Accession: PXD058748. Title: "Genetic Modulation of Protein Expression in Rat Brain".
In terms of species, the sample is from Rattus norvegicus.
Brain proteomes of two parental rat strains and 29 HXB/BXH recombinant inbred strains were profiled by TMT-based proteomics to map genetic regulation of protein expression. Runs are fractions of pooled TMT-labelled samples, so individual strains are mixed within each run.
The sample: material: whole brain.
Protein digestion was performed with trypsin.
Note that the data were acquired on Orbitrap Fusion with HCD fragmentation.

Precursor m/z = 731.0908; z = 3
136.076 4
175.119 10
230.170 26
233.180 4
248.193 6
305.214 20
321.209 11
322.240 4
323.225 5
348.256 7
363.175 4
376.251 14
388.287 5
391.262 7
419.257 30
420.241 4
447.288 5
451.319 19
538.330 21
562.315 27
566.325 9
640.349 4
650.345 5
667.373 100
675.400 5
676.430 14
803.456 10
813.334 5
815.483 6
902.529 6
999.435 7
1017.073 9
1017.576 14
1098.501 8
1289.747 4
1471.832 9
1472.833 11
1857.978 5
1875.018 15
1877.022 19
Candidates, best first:
* (tmtpro)-AADLQVQVTREPQK(tmtpro) - secure
Modifications: a TMTpro tag on the N-terminus and a TMTpro tag on K14
Mass error: -5.1 ppm
Share of listed intensity explained: 27%
Protein match: Branched-chain-amino-acid aminotransferase, mitochondrial (Bcat2, O35854)
Species: Rattus norvegicus
Measured neutral mass: 2190.251 Da
Stretches of unproven order: Q7-E11, P12-Q13
Fragment ions: 451.319 = y1 +K(tmtpro); 676.430 = y3 +PQ; 1289.747 = y8; 815.483 = y11^2+ +LQV; 376.251 = b1 +(tmtpro)-A; 447.288 = b2 +A; 562.315 = b3 +D; 675.400 = b4 +L; 803.456 = b5 +Q; 902.529 = b6 +V; 348.256 = a1; 305.214 = whole tag